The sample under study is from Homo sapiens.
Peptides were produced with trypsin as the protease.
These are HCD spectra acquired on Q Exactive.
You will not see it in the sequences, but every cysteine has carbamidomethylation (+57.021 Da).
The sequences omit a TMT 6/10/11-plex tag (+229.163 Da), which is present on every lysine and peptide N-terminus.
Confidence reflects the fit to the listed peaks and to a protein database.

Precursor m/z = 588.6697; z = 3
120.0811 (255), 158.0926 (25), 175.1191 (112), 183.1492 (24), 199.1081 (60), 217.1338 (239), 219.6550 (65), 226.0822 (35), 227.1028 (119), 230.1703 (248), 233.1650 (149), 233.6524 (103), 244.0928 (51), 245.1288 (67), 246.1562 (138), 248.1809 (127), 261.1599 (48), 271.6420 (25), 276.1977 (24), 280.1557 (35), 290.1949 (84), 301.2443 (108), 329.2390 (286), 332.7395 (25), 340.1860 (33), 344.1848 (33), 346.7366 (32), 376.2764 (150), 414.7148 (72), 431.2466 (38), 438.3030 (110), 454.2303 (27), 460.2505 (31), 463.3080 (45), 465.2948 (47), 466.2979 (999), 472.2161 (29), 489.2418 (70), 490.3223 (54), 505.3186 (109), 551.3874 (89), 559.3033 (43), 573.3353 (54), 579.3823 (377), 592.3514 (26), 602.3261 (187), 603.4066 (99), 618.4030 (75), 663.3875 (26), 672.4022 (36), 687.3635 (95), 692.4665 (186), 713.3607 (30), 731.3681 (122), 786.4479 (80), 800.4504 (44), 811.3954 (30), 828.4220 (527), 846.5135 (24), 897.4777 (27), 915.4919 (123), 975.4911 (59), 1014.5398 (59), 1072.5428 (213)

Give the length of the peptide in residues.
The peptide is 13 residues long.

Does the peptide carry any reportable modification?
No modification to report.

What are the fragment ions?
175.1191 y1 | 246.1562 y2 | 489.2418 y4 | 602.3261 y5 | 731.3681 y6 | 828.4220 y7 | 414.7148 y7++ | 975.4911 y8 | 1072.5428 y9 | 329.2390 b1 | 466.2979 b2 | 233.6524 b2++ | 579.3823 b3 | 290.1949 b3++ | 692.4665 b4 | 346.7366 b4++ | 158.0926 y1-NH3 | 472.2161 y4-NH3 | 713.3607 y6-H2O | 811.3954 y7-NH3 | 786.4479 b12-H2O++ | 301.2443 a1 | 438.3030 a2 | 551.3874 a3 | 199.1081 int(PE-CO) | 217.1338 int(PF-CO) | 226.0822 int(NE-H2O) | 227.1028 int(PE) | 244.0928 int(NE) | 245.1288 int(PF) | 340.1860 int(PEI) | 454.2303 int(PEIN) | 120.0811 immonium F | 230.1703 cleaved tag

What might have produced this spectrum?
1) VHILPFPEINEAR, probability 99%

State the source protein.
Myotubularin-related protein 13 (SBF2, Q86WG5), residues 488 to 500.

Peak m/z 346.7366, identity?
m/z 346.7366 is b4++: the first 4 residues (VHIL), charge 2+.

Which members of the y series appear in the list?
y1, y2, y4, y5, y6, y7, y8 and y9.

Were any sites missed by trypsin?
No site was missed.